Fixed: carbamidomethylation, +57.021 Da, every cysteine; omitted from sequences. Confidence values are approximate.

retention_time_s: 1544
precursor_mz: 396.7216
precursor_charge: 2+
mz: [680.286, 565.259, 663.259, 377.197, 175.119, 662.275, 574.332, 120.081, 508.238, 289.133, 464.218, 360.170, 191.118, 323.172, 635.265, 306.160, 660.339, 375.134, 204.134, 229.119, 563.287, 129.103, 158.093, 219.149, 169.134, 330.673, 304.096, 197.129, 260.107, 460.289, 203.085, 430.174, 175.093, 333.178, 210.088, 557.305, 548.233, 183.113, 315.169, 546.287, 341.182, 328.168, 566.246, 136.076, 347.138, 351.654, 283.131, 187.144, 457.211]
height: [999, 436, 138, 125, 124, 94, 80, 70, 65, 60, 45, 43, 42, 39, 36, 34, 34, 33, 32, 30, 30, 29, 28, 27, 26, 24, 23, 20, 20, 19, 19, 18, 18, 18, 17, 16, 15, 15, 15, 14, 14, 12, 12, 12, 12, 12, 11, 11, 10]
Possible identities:
1) AFNATLR - fair, 65%
Fragment annotation: 175.119 (y1); 460.289 (y4); 574.332 (y5); 158.093 (y1-NH3); 557.305 (y5-NH3); 191.118 (a2); 120.081 (imm F)

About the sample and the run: Species: Moorella thermoacetica ATCC 39073. Recorded for this sample: strain: ATCC 39073. Digestion was done with trypsin. MS/MS on Orbitrap Fusion Lumos, fragmentation by HCD.